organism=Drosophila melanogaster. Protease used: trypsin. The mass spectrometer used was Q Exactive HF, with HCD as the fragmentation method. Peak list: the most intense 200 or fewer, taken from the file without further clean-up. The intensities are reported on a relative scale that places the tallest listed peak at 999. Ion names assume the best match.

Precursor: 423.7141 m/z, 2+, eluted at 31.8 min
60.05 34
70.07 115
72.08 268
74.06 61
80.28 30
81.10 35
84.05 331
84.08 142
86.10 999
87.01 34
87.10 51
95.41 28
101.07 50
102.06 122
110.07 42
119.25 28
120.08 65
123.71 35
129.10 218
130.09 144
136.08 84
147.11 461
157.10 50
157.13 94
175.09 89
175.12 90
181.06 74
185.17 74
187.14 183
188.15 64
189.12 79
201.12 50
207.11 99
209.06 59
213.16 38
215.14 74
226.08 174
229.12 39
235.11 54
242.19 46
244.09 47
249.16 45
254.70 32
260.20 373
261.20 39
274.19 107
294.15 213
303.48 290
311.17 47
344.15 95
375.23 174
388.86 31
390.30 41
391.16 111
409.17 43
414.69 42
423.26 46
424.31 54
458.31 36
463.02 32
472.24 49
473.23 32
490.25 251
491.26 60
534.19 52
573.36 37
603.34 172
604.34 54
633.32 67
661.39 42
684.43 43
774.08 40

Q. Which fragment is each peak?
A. y1+ +K at 147.11, y2+ +L at 260.20, y3+ +D at 375.23, y4+ +D at 490.25, y5+ +L at 603.34, b2+ +EN at 244.09, y1-H2O+ at 129.10, y1-NH3+ at 130.09, y2-H2O+ at 242.19, y4-H2O+ at 472.24, b2-H2O+ at 226.08, a1+ at 102.06, int LD-CO at 201.12, int LD at 229.12, int LDD at 344.15, E-H2O immonium at 84.05, K-NH3 immonium at 84.08, L/I immonium at 86.10, L/I immonium isotope at 87.10, y4+ isotope at 491.26, y5+ isotope at 604.34

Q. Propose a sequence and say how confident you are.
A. ENLDDLK
Est. probability: 99%